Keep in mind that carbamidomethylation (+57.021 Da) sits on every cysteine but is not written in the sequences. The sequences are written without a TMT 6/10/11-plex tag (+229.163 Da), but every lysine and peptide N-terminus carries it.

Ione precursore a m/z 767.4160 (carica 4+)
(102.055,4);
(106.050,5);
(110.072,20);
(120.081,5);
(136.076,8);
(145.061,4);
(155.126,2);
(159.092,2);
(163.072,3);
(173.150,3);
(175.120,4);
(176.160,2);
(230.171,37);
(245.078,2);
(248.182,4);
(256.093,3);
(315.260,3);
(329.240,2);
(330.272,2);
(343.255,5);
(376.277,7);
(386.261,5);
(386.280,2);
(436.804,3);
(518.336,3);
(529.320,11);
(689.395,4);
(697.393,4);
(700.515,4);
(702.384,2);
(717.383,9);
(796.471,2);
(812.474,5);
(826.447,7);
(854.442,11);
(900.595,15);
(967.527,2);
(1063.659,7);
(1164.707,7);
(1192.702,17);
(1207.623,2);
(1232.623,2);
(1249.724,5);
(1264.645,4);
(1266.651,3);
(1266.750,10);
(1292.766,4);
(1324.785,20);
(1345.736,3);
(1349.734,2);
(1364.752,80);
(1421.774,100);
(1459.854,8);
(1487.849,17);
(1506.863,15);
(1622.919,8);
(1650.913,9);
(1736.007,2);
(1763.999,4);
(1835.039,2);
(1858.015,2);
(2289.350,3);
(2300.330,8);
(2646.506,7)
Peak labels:
102.055: imm E
106.050: y1
110.072: imm H
136.076: imm Y
145.061: y2-H2O
163.072: y2
230.171: whole tag
315.260: a1
343.255: b1
529.320: b3
717.383: b5
812.474: int. PKIED
826.447: a6
854.442: b6
967.527: b7
1232.623: y9
1324.785: b8
1459.854: a9
1487.849: b9
1622.919: a10
1650.913: b10
1736.007: a11
1763.999: b11
1835.039: b12
2289.350: b14
2646.506: b17
Proposed sequence: IADMGHLKYYLAPKIEDEEGS - high, 99%
PTMs: only the fixed ones
Elemental formula: C130[13C]12H223N28[15N]3O41S
Monoisotopic mass: 3065.6352 Da
Error: -0.1 ppm
Explained intensity: 38%
Bonds covered: 14 of 20
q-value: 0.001
Protein: Proliferating cell nuclear antigen (PCNA, P12004)
Location: 241-261
Measured neutral mass: 3065.635 Da
Order taken from the database: A2-D3, M4-G5, P13-K14, I15-D17

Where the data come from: Organism of origin: Homo sapiens. Experimental condition: strain: iPSC line with NKX2-1 GFP and SFTPC tdTomato reporters; material: iPSC-derived alveolar epithelial type 2 cells; genotype: doxycycline-inducible KRAS G12D in AAVS1; extract: whole proteome; tmt mix: doxycycline vs vehicle. Peptides were produced with trypsin as the protease. Instrument of acquisition: Q Exactive HF-X. Fragments with a clear isotope pattern were recalculated as singly charged ions.